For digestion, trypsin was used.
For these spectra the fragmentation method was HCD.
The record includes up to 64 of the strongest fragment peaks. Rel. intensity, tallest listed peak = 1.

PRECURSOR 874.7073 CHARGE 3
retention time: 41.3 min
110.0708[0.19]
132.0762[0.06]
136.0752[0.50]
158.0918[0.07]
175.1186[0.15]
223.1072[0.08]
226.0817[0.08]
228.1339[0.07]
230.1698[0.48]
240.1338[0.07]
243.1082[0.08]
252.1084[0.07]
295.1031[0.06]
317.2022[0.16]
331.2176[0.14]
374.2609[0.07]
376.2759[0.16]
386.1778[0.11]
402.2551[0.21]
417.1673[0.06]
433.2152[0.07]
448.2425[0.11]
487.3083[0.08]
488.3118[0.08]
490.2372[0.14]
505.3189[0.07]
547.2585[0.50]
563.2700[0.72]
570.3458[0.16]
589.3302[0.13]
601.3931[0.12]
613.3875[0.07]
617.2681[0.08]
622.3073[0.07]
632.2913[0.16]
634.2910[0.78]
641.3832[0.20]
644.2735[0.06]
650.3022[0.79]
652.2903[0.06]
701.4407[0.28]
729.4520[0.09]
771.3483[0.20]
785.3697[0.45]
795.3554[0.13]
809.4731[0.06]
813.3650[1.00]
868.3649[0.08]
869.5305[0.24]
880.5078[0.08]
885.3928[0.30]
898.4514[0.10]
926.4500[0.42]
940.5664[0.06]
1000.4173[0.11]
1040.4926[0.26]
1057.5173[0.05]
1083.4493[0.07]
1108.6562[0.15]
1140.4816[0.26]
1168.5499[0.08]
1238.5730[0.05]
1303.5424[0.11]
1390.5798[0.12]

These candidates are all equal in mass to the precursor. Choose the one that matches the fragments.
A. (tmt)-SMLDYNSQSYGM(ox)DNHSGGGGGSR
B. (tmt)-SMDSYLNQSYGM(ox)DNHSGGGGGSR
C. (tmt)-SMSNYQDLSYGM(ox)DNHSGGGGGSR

The peptide is (tmt)-SMDSYLNQSYGM(ox)DNHSGGGGGSR (B).

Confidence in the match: almost certain, 99%
Identified fragments: imm. H 110.0708; imm. Y 136.0752; y1-NH3 158.0918; y1 175.1186; int LN 228.1339; cleaved tag 230.1698; int NQ 243.1082; int NH 252.1084; b1 317.2022; y9++ 386.1778; y5 433.2152; b2 448.2425; y6 490.2372; y7 547.2585; b3 563.2700; y8-NH3 617.2681; a4 622.3073; b4-H2O 632.2913; y8 634.2910; b4 650.3022; y9 771.3483; a5 785.3697; b5-H2O 795.3554; b5 813.3650; y10-NH3 868.3649; y10 885.3928; a6 898.4514; b6 926.4500; y11 1000.4173; b7 1040.4926; y12-CH4SO 1083.4493; y13-CH4SO 1140.4816; b8 1168.5499; y14-CH4SO 1303.5424; y15-CH4SO 1390.5798